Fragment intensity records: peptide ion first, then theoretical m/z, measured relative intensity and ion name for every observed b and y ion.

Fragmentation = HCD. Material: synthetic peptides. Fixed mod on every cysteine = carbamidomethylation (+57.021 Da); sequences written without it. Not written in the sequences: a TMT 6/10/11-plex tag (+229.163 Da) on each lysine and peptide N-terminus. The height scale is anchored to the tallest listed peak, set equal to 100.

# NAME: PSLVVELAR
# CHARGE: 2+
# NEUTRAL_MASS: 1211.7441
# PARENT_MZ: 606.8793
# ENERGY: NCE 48
(175.119 100) [y1]
(246.156 9) [y2]
(327.223 2) [b1]
(359.240 25) [y3]
(414.255 24) [b2]
(488.283 5) [y4]
(527.339 45) [b3]
(587.351 4) [y5]
(626.407 48) [b4]
(686.420 4) [y6]
(725.476 17) [b5]
(799.504 3) [y7]
(854.518 11) [b6]
(886.536 3) [y8]
//

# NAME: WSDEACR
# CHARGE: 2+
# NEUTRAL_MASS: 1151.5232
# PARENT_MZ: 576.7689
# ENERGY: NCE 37
(175.119 67) [y1]
(335.150 7) [y2]
(406.187 46) [y3]
(416.250 24) [b1]
(503.282 9) [b2]
(535.229 96) [y4]
(618.308 100) [b3]
(650.256 9) [y5]
(737.288 33) [y6]
(747.351 76) [b4]
(818.388 48) [b5]
(978.419 21) [b6]
//

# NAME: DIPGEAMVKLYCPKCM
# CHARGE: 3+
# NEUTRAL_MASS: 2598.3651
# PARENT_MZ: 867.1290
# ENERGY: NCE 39
(345.197 100) [b1]
(458.281 33) [b2]
(555.334 3) [b3]
(667.347 4) [y3]
(700.405 12) [b9++]
(741.398 11) [b5]
(756.947 6) [b10++]
(764.400 28) [y4]
(779.421 4) [y8++]
(812.435 8) [b6]
(828.956 3) [y9++]
(838.478 3) [b11++]
(924.430 12) [y5]
(943.476 9) [b7]
(1042.544 3) [b8]
(1071.553 8) [y14++]
(1087.494 8) [y6]
(1200.578 7) [y7]
//

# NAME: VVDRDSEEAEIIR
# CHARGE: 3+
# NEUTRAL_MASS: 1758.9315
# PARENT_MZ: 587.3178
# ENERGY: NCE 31
(175.119 39) [y1]
(288.203 2) [y2]
(329.239 6) [b1]
(350.221 9) [b4++]
(401.287 18) [y3]
(407.735 27) [b5++]
(428.307 5) [b2]
(451.251 4) [b6++]
(515.772 14) [b7++]
(530.330 9) [y4]
(543.334 25) [b3]
(580.293 28) [b8++]
(601.367 25) [y5]
(609.310 57) [y10++]
(615.812 13) [b9++]
(666.823 4) [y11++]
(680.333 100) [b10++]
(716.357 15) [y12++]
(730.409 18) [y6]
(736.875 72) [b11++]
(793.417 34) [b12++]
(859.452 6) [y7]
(946.484 15) [y8]
(1061.511 8) [y9]
(1359.659 4) [b10]
//

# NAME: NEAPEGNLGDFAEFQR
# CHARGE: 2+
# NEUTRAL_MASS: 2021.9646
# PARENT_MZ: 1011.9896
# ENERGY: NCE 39
(175.119 25) [y1]
(303.178 6) [y2]
(344.213 38) [b1]
(450.246 23) [y3]
(473.256 100) [b2]
(544.293 60) [b3]
(579.289 5) [y4]
(641.346 3) [b4]
(650.326 5) [y5]
(770.388 14) [b5]
(797.394 70) [y6]
(827.410 3) [b6]
(912.421 4) [y7]
(941.453 16) [b7]
(969.442 10) [y8]
(1054.537 4) [b8]
(1082.526 6) [y9]
(1196.569 2) [y10]
(1226.585 15) [b10]
(1253.591 15) [y11]
(1373.653 3) [b11]
(1382.634 3) [y12]
(1479.686 24) [y13]
(1550.723 9) [y14]
(1573.733 2) [b13]
//

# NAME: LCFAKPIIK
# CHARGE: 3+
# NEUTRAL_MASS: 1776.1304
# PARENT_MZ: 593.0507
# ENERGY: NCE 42
(343.254 40) [b1]
(376.276 78) [y1]
(489.360 44) [y2]
(503.285 28) [b2]
(528.881 13) [y5++]
(539.828 52) [b5++]
(564.399 4) [y6++]
(588.354 6) [b6++]
(602.444 9) [y3]
(637.934 14) [y7++]
(644.896 21) [b7++]
(650.353 19) [b3]
(699.497 100) [y4]
(701.438 10) [b8++]
(717.949 21) [y8++]
(721.390 25) [b4]
(1078.648 3) [b5]
//

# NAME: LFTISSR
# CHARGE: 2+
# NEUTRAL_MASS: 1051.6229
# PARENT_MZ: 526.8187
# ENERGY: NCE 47
(175.119 100) [y1]
(262.151 18) [y2]
(343.254 88) [b1]
(349.183 16) [y3]
(462.267 10) [y4]
(490.323 79) [b2]
(563.315 9) [y5]
(591.370 87) [b3]
(704.454 13) [b4]
(710.383 21) [y6]
(791.486 5) [b5]
//